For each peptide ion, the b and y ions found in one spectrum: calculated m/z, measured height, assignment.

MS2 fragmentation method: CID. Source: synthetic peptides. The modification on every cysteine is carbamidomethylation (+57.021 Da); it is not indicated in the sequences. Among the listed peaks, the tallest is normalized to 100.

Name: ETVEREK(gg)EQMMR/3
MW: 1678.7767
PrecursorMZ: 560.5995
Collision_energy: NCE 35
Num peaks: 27
175.119 13 y1
219.104 3 y3 2+
231.098 5 b2
283.133 7 y4 2+
306.159 30 y2
308.158 2 b5 2+
330.166 3 b3
347.654 11 y5 2+
372.680 6 b6 2+
437.200 51 y3
459.209 5 b4
468.723 64 y6 2+
493.749 15 b7 2+
533.244 33 y7 2+
565.258 50 y4
611.295 82 y8 2+
615.310 5 b5
622.299 5 b9 2+
675.816 100 y9 2+
687.820 14 b10 2+
694.301 95 y5
725.350 80 y10 2+
744.352 33 b6
753.340 11 b11 2+
775.874 26 y11 2+
936.439 4 y6
1065.482 2 y7

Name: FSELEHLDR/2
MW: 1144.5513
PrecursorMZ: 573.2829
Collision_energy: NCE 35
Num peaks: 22
175.119 13 y1
235.108 12 b2
270.648 4 y4 2+
290.146 16 y2
335.169 1 y5 2+
364.150 20 b3
372.172 1 b6 2+
391.711 12 y6 2+
403.230 32 y3
428.714 3 b7 2+
456.233 48 y7 2+
477.234 10 b4
499.749 81 y8 2+
540.289 100 y4
606.277 7 b5
669.331 85 y5
743.336 19 b6
782.416 65 y6
856.420 19 b7
911.458 36 y7
971.447 33 b8
998.490 11 y8

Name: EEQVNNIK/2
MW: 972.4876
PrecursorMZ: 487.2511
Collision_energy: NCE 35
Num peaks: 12
147.113 16 y1
244.645 4 y4 2+
259.092 18 b2
260.197 39 y2
358.208 76 y6 2+
374.240 59 y3
387.151 10 b3
422.730 16 y7 2+
587.351 100 y5
600.262 4 b5
715.410 33 y6
827.389 4 b7

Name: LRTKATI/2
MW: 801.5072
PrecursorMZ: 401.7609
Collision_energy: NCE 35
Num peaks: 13
132.102 4 y1
233.150 17 y2
270.192 7 b2
285.690 8 b5 2+
304.187 4 y3
336.214 65 b6 2+
345.219 100 y6 2+
371.240 7 b3
499.335 24 b4
533.329 7 y5
570.372 32 b5
671.420 10 b6
689.430 14 y6